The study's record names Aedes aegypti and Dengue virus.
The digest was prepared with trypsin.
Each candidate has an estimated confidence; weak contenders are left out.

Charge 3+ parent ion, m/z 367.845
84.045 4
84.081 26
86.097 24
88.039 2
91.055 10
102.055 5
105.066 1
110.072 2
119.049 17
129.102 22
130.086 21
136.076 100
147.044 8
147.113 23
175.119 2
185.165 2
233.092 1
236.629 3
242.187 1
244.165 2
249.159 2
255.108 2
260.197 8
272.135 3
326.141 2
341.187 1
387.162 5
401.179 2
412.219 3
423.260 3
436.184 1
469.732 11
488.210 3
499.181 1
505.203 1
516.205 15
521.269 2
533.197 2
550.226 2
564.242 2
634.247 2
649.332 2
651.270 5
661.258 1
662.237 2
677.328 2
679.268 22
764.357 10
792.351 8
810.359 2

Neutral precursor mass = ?
1100.513 Da, found by subtracting 1.00728 from the m/z and multiplying the difference by 3.

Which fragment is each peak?
84.045 immonium E-18, 84.081 immonium K-17, 86.097 immonium L/I, 88.039 immonium D, 102.055 immonium E, 129.102 y1-18, 130.086 y1-17, 136.076 immonium Y, 147.113 y1, 242.187 y2-18, 260.197 y2, 272.135 int(DR), 387.162 int(DRD), 401.179 int(RDE), 412.219 y6(2+), 423.260 y3, 469.732 y7(2+), 516.205 int(DRDE), 533.197 b4-17, 550.226 b4, 564.242 int(RDEY), 651.270 a5, 661.258 b5-18, 662.237 b5-17, 679.268 b5

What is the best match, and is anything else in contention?
YDRDEYLK
Confidence: 99%

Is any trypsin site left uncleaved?
The chain stayed uncut after R3, which makes 1.

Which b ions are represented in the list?
b4 and b5.

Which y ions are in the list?
y1, y2, y3, y6 and y7.